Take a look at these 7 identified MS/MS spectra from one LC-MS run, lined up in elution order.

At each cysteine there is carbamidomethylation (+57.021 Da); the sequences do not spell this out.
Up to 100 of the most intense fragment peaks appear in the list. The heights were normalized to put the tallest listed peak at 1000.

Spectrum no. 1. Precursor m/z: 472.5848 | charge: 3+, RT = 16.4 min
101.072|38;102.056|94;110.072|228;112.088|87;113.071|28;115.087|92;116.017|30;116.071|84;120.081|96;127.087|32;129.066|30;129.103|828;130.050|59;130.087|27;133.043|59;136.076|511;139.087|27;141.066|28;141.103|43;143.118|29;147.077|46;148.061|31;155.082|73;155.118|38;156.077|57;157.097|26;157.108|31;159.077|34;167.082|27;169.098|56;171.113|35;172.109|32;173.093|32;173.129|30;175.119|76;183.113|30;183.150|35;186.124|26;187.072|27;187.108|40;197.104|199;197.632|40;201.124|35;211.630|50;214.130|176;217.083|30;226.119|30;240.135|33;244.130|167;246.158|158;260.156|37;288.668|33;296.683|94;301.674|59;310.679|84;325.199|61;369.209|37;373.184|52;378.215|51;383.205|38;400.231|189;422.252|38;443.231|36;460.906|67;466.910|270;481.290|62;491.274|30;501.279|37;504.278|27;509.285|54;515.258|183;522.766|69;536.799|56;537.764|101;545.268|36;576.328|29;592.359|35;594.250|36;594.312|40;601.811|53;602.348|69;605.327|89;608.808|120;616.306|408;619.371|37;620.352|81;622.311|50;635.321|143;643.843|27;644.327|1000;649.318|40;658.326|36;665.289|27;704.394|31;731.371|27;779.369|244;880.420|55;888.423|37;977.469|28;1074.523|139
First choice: KGRPPTYTDRPGA, probability 99%
Elemental formula: C61H98N20O19; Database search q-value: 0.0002
Identified fragments: [(147.08, "y2 +GA"), (244.13, "y3 +P"), (400.23, "y4 +R"), (515.26, "y5 +D"), (616.31, "y6 +T"), (779.37, "y7 +Y"), (880.42, "y8 +T"), (977.47, "y9 +P"), (1074.52, "y10 +P"), (537.76, "y10(2+)"), (644.33, "y12(2+) +GR"), (186.12, "b2 +KG"), (129.07, "y2-H2O"), (226.12, "y3-H2O"), (383.21, "y4-NH3"), (635.32, "y12-H2O(2+)"), (169.10, "b2-NH3"), (325.20, "b3-NH3"), (422.25, "b4-NH3"), (211.63, "b4-NH3(2+)"), (260.16, "b5-NH3(2+)"), (619.37, "b6-H2O"), (620.35, "b6-NH3"), (310.68, "b6-NH3(2+)"), (466.91, "parent-NH3(3+)"), (127.09, "internal-PG-CO"), (155.08, "internal-PG"), (214.13, "internal-GR"), (217.08, "internal-TD"), (373.18, "internal-TDR"), (112.09, "R-NH3 immonium"), (136.08, "Y immonium")]

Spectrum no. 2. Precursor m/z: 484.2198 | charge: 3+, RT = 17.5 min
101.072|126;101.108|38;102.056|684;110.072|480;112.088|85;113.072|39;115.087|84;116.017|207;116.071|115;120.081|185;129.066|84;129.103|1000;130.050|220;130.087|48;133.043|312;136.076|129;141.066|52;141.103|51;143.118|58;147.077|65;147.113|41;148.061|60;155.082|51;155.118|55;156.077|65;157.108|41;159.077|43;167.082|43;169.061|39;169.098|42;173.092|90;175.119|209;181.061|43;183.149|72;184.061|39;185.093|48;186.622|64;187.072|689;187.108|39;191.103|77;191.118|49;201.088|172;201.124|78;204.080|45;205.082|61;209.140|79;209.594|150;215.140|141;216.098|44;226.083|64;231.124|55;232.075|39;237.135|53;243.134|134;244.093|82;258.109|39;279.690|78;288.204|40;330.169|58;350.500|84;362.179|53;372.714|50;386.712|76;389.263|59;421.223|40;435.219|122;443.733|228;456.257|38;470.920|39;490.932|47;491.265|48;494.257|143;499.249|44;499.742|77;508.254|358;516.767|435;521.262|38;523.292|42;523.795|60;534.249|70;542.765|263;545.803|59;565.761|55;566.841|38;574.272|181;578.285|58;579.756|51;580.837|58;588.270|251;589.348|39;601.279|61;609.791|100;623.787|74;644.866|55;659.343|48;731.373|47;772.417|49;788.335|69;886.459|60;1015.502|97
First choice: KVCRDINECAEG, probability 99%
Elemental formula: C56H95N19O22S2; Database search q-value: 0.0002
Identified fragments: [(205.08, "y2 +EG"), (330.17, "b5(2+)"), (772.42, "b6 +I"), (386.71, "b6(2+)"), (886.46, "b7 +N"), (443.73, "b7(2+)"), (1015.50, "b8 +E"), (508.25, "b8(2+)"), (588.27, "b9(2+) +C"), (623.79, "b10(2+) +A"), (187.07, "y2-H2O"), (258.11, "y3-H2O"), (435.22, "b7-NH3(2+)"), (499.25, "b8-H2O(2+)"), (499.74, "b8-NH3(2+)"), (579.76, "b9-NH3(2+)"), (101.11, "a1"), (102.06, "E immonium"), (112.09, "R-NH3 immonium"), (133.04, "C(cam) immonium")]

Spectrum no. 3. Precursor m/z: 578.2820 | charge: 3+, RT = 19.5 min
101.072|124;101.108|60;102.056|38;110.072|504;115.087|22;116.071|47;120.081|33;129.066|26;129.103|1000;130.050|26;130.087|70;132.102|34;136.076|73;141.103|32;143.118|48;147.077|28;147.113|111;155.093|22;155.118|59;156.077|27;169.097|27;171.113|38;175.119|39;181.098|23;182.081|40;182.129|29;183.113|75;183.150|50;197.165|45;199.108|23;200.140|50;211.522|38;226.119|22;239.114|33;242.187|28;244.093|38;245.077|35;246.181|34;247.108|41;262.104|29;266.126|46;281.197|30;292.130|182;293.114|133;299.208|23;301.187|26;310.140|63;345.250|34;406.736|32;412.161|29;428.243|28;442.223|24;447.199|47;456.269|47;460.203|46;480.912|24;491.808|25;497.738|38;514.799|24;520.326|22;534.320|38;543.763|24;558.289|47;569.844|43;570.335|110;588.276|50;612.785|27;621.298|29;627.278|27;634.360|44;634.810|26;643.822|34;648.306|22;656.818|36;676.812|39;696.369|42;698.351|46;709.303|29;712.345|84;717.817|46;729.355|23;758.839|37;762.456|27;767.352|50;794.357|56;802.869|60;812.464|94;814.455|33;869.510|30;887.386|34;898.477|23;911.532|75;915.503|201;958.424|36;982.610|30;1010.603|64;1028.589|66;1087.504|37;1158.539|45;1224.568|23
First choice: KAVGSDERQDVTHQY, probability 99%
Elemental formula: C72H113N23O27; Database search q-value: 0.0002
Identified fragments: [(182.08, "y1 +Y"), (310.14, "y2 +Q"), (447.20, "y3 +H"), (588.28, "y9(2+)"), (717.82, "y12(2+) +GSD"), (767.35, "y13(2+) +V"), (802.87, "y14(2+) +A"), (200.14, "b2 +KA"), (299.21, "b3 +V"), (558.29, "b6 +GSD"), (543.76, "b10(2+)"), (643.82, "b12(2+) +VT"), (712.35, "b13(2+) +H"), (292.13, "y2-H2O"), (293.11, "y2-NH3"), (709.30, "y12-NH3(2+)"), (758.84, "y13-NH3(2+)"), (794.36, "y14-NH3(2+)"), (182.13, "b2-H2O"), (183.11, "b2-NH3"), (281.20, "b3-H2O"), (141.10, "b3-H2O(2+)"), (634.81, "b12-H2O(2+)"), (101.11, "a1"), (101.07, "Q immonium"), (102.06, "E immonium"), (110.07, "H immonium"), (136.08, "Y immonium")]

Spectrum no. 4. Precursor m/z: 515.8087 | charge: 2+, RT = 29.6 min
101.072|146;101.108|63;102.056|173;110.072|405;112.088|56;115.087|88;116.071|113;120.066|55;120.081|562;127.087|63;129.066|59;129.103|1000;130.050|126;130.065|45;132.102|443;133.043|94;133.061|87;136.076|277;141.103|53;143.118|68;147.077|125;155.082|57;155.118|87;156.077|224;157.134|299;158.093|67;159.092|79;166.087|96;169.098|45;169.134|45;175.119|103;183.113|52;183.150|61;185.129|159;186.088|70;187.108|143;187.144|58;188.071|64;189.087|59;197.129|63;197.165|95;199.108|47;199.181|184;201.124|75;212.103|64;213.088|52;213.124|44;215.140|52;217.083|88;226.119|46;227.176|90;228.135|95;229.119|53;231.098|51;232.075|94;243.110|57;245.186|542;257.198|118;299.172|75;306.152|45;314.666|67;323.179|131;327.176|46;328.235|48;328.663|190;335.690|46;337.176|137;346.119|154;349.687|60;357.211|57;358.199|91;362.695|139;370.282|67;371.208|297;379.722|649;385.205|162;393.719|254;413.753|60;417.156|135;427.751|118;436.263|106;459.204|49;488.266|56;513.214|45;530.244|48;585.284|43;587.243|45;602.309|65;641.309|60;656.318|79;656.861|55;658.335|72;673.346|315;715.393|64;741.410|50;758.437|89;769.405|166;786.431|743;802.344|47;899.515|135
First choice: KKACNALLL, probability 99%
Elemental formula: C45H83N13O12S; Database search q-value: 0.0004
Identified fragments: [(132.10, "y1 +L"), (245.19, "y2 +L"), (257.20, "b2 +KK"), (328.24, "b3 +A"), (488.27, "b4 +C"), (602.31, "b5 +N"), (673.35, "b6 +A"), (337.18, "b6(2+)"), (786.43, "b7 +L"), (393.72, "b7(2+)"), (899.52, "b8 +L"), (227.18, "y2-H2O"), (585.28, "b5-NH3"), (656.32, "b6-NH3"), (328.66, "b6-NH3(2+)"), (769.41, "b7-NH3"), (385.21, "b7-NH3(2+)"), (101.11, "a1"), (758.44, "a7"), (299.17, "internal-NAL"), (346.12, "internal-ACN"), (417.16, "internal-ACNA"), (459.20, "internal-CNAL"), (133.04, "C(cam) immonium")]

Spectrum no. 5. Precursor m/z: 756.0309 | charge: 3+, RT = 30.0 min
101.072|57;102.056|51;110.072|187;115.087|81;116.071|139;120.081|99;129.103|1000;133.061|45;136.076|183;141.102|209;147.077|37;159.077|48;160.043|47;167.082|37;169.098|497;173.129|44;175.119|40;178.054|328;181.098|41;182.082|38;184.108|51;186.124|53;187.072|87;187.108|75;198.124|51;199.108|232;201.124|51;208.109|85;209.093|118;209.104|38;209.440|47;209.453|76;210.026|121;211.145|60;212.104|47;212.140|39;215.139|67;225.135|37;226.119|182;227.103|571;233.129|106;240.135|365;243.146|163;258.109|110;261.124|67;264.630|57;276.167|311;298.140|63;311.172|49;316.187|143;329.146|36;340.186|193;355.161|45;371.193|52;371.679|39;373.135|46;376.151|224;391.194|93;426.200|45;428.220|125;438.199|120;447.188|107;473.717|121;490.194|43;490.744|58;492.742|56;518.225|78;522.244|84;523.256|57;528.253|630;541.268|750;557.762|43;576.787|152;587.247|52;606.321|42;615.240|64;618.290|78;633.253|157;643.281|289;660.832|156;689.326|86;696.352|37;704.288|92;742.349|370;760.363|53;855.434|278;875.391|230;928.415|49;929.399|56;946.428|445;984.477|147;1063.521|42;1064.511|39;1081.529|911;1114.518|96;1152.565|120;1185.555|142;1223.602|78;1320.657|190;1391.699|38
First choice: KNPYDAADAPAAPEIVDHDRT, probability 99%
Elemental formula: C97H148N28O35; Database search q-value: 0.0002
Identified fragments: [(276.17, "y2 +RT"), (391.19, "y3 +D"), (528.25, "y4 +H"), (264.63, "y4(2+)"), (643.28, "y5 +D"), (742.35, "y6 +V"), (371.68, "y6(2+)"), (855.43, "y7 +I"), (428.22, "y7(2+)"), (984.48, "y8 +E"), (492.74, "y8(2+)"), (1081.53, "y9 +P"), (541.27, "y9(2+)"), (1152.57, "y10 +A"), (576.79, "y10(2+)"), (1223.60, "y11 +A"), (1320.66, "y12 +P"), (660.83, "y12(2+)"), (1391.70, "y13 +A"), (696.35, "y13(2+)"), (243.15, "b2 +KN"), (618.29, "b5 +PYD"), (689.33, "b6 +A"), (760.36, "b7 +A"), (875.39, "b8 +D"), (438.20, "b8(2+)"), (946.43, "b9 +A"), (473.72, "b9(2+)"), (522.24, "b10(2+) +P"), (1114.52, "b11 +A"), (557.76, "b11(2+)"), (1185.56, "b12 +A"), (102.06, "y1-H2O"), (1063.52, "y9-H2O"), (1064.51, "y9-NH3"), (225.14, "b2-H2O"), (226.12, "b2-NH3"), (928.42, "b9-H2O"), (929.40, "b9-NH3"), (141.10, "internal-AP-CO"), (159.08, "internal-DA-CO"), (169.10, "internal-AP"), (184.11, "internal-NP-CO"), (187.07, "internal-DA"), (199.11, "internal-PE-CO"), (209.09, "internal-PE-H2O"), (212.10, "internal-NP"), (227.10, "internal-PE"), (233.13, "internal-PY-CO"), (240.14, "internal-APA"), (258.11, "internal-DAA"), (261.12, "internal-PY"), (298.14, "internal-APE"), (311.17, "internal-APAA"), (329.15, "internal-AADA"), (340.19, "internal-PEI"), (355.16, "internal-ADAP"), (373.14, "internal-DAAD"), (376.15, "internal-PYD"), (447.19, "internal-PYDA"), (490.19, "internal-NPYD"), (518.23, "internal-PYDAA"), (633.25, "internal-PYDAAD"), (110.07, "H immonium"), (136.08, "Y immonium")]

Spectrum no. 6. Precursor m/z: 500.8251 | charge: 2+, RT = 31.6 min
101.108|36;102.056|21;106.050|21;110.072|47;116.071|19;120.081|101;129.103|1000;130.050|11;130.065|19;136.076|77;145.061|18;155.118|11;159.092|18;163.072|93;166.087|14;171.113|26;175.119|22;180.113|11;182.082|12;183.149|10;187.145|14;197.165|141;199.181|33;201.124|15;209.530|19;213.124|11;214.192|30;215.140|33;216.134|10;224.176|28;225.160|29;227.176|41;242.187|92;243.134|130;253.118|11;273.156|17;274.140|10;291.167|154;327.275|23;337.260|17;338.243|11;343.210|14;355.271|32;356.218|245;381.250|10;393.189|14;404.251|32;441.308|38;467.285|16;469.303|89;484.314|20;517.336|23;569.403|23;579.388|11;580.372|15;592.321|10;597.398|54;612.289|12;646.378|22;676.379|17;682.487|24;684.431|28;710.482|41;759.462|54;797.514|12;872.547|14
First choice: KILELIKSG, probability 99%
Elemental formula: C46H85N11O13; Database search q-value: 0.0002
Identified fragments: [(163.07, "y2 +SG"), (291.17, "y3 +K"), (404.25, "y4 +I"), (517.34, "y5 +L"), (646.38, "y6 +E"), (759.46, "y7 +L"), (872.55, "y8 +I"), (242.19, "b2 +KI"), (355.27, "b3 +L"), (484.31, "b4 +E"), (597.40, "b5 +L"), (710.48, "b6 +I"), (145.06, "y2-H2O"), (273.16, "y3-H2O"), (274.14, "y3-NH3"), (224.18, "b2-H2O"), (225.16, "b2-NH3"), (337.26, "b3-H2O"), (338.24, "b3-NH3"), (467.29, "b4-NH3"), (579.39, "b5-H2O"), (580.37, "b5-NH3"), (101.11, "a1"), (214.19, "a2"), (327.28, "a3"), (569.40, "a5"), (682.49, "a6"), (356.22, "internal-ILE"), (469.30, "internal-ILEL"), (102.06, "E immonium")]

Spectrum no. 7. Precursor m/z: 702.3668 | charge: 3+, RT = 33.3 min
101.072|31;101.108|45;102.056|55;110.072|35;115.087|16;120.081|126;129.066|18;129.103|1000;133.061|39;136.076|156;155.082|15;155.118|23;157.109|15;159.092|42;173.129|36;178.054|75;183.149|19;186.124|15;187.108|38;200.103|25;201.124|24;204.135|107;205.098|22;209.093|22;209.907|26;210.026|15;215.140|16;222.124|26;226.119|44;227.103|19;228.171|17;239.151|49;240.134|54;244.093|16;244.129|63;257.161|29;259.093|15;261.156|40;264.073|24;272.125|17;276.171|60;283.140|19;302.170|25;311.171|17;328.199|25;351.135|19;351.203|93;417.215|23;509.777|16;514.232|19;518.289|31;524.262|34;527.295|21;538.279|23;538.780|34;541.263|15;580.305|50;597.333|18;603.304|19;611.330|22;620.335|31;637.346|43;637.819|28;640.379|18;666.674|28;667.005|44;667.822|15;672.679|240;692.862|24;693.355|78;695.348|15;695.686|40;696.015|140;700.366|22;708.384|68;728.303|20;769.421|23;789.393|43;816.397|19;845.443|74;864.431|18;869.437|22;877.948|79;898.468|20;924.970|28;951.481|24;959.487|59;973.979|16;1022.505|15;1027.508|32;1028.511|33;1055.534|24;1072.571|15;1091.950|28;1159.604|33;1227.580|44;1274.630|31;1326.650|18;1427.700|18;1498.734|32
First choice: KQATVGDVNTARPGMLDFKG, probability 90%
Elemental formula: C90H149N27O29S; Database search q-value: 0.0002
Identified fragments: [(204.14, "y2 +KG"), (351.20, "y3 +F"), (864.43, "y8"), (789.39, "y15(2+)"), (924.97, "y18(2+) +ATV"), (257.16, "b2 +KQ"), (328.20, "b3 +A"), (700.37, "b7"), (877.95, "b17(2+)"), (951.48, "b18(2+) +F"), (186.12, "y2-H2O"), (187.11, "y2-NH3"), (239.15, "b2-H2O"), (240.13, "b2-NH3"), (311.17, "b3-NH3"), (869.44, "b17-NH3(2+)"), (101.11, "a1"), (101.07, "Q immonium"), (120.08, "F immonium")]

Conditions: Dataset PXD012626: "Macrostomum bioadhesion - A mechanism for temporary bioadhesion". organism=Macrostomum lignano. The study identifies the proteins behind temporary adhesion in the flatworm Macrostomum lignano. Adhesive footprints from intact and tail-amputated worms, deglycosylated tail tissue, and lectin PNA pull-downs with blocked-lectin controls were analysed by LC-MS/MS after digestion with different proteases. The sample: strain: DV1; material: tail tissue; extract: deglycosylated. Digest: Lys-N. Spectra were recorded on Q Exactive using HCD fragmentation.